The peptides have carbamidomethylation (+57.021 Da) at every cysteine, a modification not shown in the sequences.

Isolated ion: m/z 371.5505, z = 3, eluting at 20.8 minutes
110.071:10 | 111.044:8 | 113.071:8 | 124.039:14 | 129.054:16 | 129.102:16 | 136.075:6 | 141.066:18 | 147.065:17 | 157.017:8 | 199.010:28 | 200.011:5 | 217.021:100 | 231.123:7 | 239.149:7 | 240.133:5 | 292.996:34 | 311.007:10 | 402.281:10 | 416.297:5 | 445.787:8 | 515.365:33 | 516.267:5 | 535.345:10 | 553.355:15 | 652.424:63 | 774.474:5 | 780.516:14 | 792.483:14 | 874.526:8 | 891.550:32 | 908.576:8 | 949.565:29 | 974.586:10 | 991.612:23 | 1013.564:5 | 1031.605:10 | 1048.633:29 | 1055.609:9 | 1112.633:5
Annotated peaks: 402.28 is y3+ +RKV; 515.37 is y4+ +L; 652.42 is y5+ +H; 780.52 is y6+ +K; 908.58 is y7+ +Q; 1055.61 is y8+ +M[+15.9949]; 891.55 is y7-NH3+; 991.61 is y8-CH4SO+; 141.07 is b2-CH4SO+; 1112.63 is parent+; 535.35 is int. KHLR; 110.07 is imm. H
Peptide: GM[+15.9949]QKHLRKV
Confidence in the match: 99%
Formula: C47H85N17O12S; Calculated mass: 1111.6284 Da; Error: +1.1 ppm; Explained intensity: 35%; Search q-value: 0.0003; Protein: Zinc finger protein Rlf (RLF, Q13129); Location: 970-978; Precursor neutral mass: 1111.630 Da; Order taken from the database: R7-V9

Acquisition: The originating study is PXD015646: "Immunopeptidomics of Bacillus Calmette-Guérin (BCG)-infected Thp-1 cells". The study looks for mycobacterial peptides presented by HLA molecules on THP-1 macrophages infected with BCG, to find new tuberculosis vaccine antigens. HLA class I (W6/32) peptides were eluted from infected cells under several conditions (live or heat-killed BCG, with or without IFN-gamma plus anti-IL10, harvested at 1 or 7 days). Each sample was split into two HPLC fraction pools. Sample details: organism: Homo sapiens infected with Mycobacterium bovis BCG; strain: THP-1; material: macrophage-like cells (PMA-differentiated); treatment: infection with BCG-GFP; extract: HLA class I-bound peptides (W6/32 immunoprecipitation); fraction: pooled odd HPLC fractions. Enzyme: none (no digestion step). Spectra from Orbitrap Fusion Lumos.